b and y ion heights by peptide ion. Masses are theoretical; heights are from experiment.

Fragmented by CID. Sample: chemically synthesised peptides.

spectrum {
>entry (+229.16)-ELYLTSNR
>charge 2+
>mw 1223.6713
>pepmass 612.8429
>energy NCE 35
m/z & rel. int. % & Annotation \\
748.444 & 100 & b4 \\
635.360 & 88 & b3 \\
359.213 & 85 & b1 \\
866.473 & 85 & y7 \\
849.492 & 64 & b5 \\
753.389 & 60 & y6 \\
472.297 & 58 & b2 \\
1050.567 & 32 & b7 \\
477.242 & 23 & y4 \\
936.524 & 21 & b6 \\
376.194 & 12 & y3 \\
175.119 & 6 & y1 \\
289.162 & 5 & y2 \\
377.198 & 1 & y6++ \\
433.740 & 1 & y7++ \\
}

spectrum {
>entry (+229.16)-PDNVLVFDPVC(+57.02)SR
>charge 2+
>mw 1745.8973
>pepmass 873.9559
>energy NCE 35
m/z & rel. int. % & Annotation \\
618.303 & 100 & y5 \\
1129.609 & 80 & b8 \\
768.445 & 15 & b5 \\
442.250 & 11 & b2 \\
1305.662 & 9 & y11 \\
655.361 & 7 & b4 \\
556.293 & 4 & b3 \\
1014.582 & 4 & b7 \\
1092.551 & 4 & y9 \\
979.467 & 3 & y8 \\
733.330 & 1 & y6 \\
1191.619 & 1 & y10 \\
1325.730 & 1 & b10 \\
}

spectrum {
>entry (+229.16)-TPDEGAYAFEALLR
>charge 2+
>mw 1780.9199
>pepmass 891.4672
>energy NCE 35
m/z & rel. int. % & Annotation \\
1451.717 & 100 & y13 \\
1239.637 & 81 & y11 \\
543.298 & 60 & b3 \\
1110.594 & 38 & y10 \\
726.362 & 29 & y13++ \\
1607.815 & 27 & b13 \\
331.218 & 23 & b1 \\
472.324 & 23 & y4 \\
800.399 & 23 & b6 \\
748.435 & 21 & y6 \\
672.340 & 19 & b4 \\
1034.499 & 19 & b8 \\
982.536 & 17 & y8 \\
677.836 & 15 & y12++ \\
1310.610 & 15 & b10 \\
819.472 & 12 & y7 \\
963.462 & 12 & b7 \\
729.362 & 10 & b5 \\
1381.647 & 10 & b11 \\
1053.573 & 8 & y9 \\
1181.568 & 8 & b9 \\
1354.664 & 8 & y12 \\
1494.731 & 8 & b12 \\
401.287 & 6 & y3 \\
601.367 & 6 & y5 \\
288.203 & 2 & y2 \\
620.322 & 2 & y11++ \\
}

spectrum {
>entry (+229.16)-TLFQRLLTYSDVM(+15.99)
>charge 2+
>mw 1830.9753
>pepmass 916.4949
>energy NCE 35
m/z & rel. int. % & Annotation \\
784.438 & 100 & b11++ \\
833.972 & 34 & b12++ \\
875.530 & 12 & b5 \\
683.408 & 5 & b9++ \\
1101.698 & 5 & b7 \\
726.924 & 4 & b10++ \\
1202.746 & 4 & b8 \\
1365.809 & 4 & b9 \\
551.353 & 3 & b7++ \\
601.877 & 3 & b8++ \\
719.429 & 3 & b4 \\
1567.868 & 3 & b11 \\
444.302 & 1 & b2 \\
751.390 & 1 & y12++ \\
844.376 & 1 & y7 \\
988.614 & 1 & b6 \\
1452.841 & 1 & b10 \\
1666.937 & 1 & b12 \\
}

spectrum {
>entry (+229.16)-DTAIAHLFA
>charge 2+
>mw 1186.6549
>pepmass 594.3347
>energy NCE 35
m/z & rel. int. % & Annotation \\
476.277 & 100 & b7++ \\
419.735 & 88 & b6++ \\
549.811 & 58 & b8++ \\
701.403 & 22 & b5 \\
838.462 & 7 & b6 \\
630.366 & 5 & b4 \\
558.303 & 4 & y5 \\
487.266 & 3 & y4 \\
345.197 & 1 & b1 \\
517.282 & 1 & b3 \\
}

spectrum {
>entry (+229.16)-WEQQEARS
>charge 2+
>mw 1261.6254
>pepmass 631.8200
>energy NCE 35
m/z & rel. int. % & Annotation \\
930.452 & 100 & b5 \\
579.299 & 73 & b7++ \\
333.188 & 56 & y3 \\
545.292 & 46 & b2 \\
718.348 & 29 & y6 \\
847.390 & 24 & y7 \\
801.409 & 22 & b4 \\
416.250 & 19 & b1 \\
673.351 & 19 & b3 \\
590.289 & 15 & y5 \\
1001.489 & 15 & b6 \\
359.678 & 5 & y6++ \\
462.231 & 5 & y4 \\
424.199 & 3 & y7++ \\
231.619 & 2 & y4++ \\
262.151 & 2 & y2 \\
}

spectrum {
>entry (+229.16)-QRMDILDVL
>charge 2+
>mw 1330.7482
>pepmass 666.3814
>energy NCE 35
m/z & rel. int. % & Annotation \\
551.300 & 100 & b7++ \\
600.834 & 29 & b8++ \\
380.702 & 10 & b4++ \\
645.370 & 6 & b3 \\
493.786 & 4 & b6++ \\
760.397 & 3 & b4 \\
1101.592 & 3 & b7 \\
437.244 & 2 & b5++ \\
986.565 & 2 & b6 \\
572.365 & 1 & y5 \\
}

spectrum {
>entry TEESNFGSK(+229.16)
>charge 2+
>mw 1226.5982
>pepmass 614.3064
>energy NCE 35
m/z & rel. int. % & Annotation \\
520.329 & 100 & y3 \\
376.276 & 47 & y1 \\
667.398 & 28 & y4 \\
708.284 & 26 & b6 \\
463.308 & 23 & y2 \\
499.261 & 21 & y7++ \\
868.473 & 21 & y6 \\
561.215 & 15 & b5 \\
781.441 & 13 & y5 \\
852.337 & 12 & b8 \\
997.515 & 12 & y7 \\
360.140 & 8 & b3 \\
231.098 & 6 & b2 \\
447.172 & 6 & b4 \\
765.305 & 4 & b7 \\
563.783 & 3 & y8++ \\
434.740 & 2 & y6++ \\
}

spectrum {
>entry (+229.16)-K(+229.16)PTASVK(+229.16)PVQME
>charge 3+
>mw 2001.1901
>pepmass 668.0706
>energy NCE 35
m/z & rel. int. % & Annotation \\
700.466 & 100 & b7++ \\
603.281 & 23 & y5 \\
587.428 & 17 & b1 \\
862.556 & 13 & b10++ \\
798.526 & 12 & b9++ \\
472.302 & 11 & b5++ \\
609.342 & 9 & y9++ \\
521.837 & 8 & b6++ \\
960.539 & 8 & y6 \\
294.218 & 7 & b1++ \\
428.786 & 7 & b4++ \\
785.529 & 6 & b3 \\
1059.607 & 5 & y7 \\
1415.777 & 5 & y11 \\
407.159 & 4 & y3 \\
708.392 & 4 & y11++ \\
393.268 & 3 & b3++ \\
659.866 & 3 & y10++ \\
928.076 & 3 & b11++ \\
943.598 & 3 & b5 \\
1042.666 & 3 & b6 \\
1146.639 & 3 & y8 \\
279.101 & 2 & y2 \\
530.307 & 2 & y7++ \\
506.228 & 1 & y4 \\
573.823 & 1 & y8++ \\
748.992 & 1 & b8++ \\
856.566 & 1 & b4 \\
1217.676 & 1 & y9 \\
}